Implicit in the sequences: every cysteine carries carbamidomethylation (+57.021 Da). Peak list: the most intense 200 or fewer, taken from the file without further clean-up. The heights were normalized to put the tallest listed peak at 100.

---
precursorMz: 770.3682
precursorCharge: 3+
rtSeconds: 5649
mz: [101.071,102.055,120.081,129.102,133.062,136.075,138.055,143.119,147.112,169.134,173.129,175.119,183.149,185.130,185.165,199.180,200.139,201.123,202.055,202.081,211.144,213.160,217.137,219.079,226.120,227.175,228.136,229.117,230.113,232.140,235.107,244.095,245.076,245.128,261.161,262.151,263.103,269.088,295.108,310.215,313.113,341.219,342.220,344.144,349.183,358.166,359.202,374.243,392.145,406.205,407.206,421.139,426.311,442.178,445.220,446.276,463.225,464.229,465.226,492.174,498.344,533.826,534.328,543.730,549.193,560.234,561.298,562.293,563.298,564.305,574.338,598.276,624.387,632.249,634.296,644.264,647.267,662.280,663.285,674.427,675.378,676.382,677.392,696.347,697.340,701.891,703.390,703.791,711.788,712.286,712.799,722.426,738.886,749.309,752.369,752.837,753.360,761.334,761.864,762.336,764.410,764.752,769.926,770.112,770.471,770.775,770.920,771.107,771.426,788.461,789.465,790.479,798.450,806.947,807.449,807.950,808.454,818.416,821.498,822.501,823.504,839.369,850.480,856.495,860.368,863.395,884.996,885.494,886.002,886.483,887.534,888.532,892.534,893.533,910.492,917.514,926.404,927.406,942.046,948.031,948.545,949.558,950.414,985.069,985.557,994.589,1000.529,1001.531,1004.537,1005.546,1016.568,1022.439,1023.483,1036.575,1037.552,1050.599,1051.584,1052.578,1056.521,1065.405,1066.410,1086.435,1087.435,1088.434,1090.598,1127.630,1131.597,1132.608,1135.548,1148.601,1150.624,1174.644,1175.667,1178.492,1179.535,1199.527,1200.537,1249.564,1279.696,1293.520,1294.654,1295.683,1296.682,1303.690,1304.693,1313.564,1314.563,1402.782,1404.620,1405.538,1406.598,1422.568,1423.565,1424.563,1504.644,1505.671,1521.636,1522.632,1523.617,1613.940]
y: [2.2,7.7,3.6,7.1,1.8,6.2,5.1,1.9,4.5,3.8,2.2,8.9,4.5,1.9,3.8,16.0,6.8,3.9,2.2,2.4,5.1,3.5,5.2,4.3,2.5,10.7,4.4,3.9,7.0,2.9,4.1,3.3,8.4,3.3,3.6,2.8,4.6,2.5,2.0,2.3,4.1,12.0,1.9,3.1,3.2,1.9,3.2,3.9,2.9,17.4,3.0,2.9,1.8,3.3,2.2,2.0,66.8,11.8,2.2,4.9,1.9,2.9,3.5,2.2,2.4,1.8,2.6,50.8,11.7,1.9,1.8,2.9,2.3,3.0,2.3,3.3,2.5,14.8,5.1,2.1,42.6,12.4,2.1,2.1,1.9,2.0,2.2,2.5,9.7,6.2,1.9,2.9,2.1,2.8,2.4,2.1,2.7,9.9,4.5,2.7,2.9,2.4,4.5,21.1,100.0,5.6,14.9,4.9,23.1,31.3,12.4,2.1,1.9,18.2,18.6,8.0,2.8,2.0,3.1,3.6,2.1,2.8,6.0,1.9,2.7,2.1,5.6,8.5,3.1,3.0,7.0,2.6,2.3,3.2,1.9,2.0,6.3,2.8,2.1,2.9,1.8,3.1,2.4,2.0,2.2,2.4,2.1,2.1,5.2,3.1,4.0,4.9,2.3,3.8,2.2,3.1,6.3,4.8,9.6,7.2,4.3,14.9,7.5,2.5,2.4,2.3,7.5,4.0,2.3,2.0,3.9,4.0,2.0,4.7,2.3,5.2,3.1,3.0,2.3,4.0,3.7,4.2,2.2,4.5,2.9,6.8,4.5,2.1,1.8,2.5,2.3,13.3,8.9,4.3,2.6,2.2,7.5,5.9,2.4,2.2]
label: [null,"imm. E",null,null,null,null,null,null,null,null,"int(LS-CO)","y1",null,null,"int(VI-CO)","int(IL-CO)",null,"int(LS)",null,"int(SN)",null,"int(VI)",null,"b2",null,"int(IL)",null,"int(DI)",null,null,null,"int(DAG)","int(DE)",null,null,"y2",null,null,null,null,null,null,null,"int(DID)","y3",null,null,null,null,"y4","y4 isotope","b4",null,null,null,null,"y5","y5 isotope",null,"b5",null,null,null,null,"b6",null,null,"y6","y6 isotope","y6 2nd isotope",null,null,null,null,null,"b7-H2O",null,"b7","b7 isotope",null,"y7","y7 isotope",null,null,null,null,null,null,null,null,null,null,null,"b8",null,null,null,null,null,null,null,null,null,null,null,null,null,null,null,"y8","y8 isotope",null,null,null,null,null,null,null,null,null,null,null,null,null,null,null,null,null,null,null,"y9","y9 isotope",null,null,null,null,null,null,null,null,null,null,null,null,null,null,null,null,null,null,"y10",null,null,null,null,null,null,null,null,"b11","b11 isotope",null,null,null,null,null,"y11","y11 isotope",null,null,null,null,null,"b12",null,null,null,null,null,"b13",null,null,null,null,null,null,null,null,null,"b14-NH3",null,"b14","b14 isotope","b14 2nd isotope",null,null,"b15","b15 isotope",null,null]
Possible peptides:
1. AM(ox)SDAGLSNSDIDEVILVGGSSR	confident
Mass error: -1.1 ppm
Matched intensity: 40%
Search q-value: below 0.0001
Stretches of unproven order: A1-M2, S3-D4, N9-D11

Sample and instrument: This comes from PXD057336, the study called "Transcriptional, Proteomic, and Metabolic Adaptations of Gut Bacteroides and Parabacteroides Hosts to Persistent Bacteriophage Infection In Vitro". The peptides come from proteins digested with trypsin. MS/MS on Orbitrap Exploris 480, fragmentation by HCD.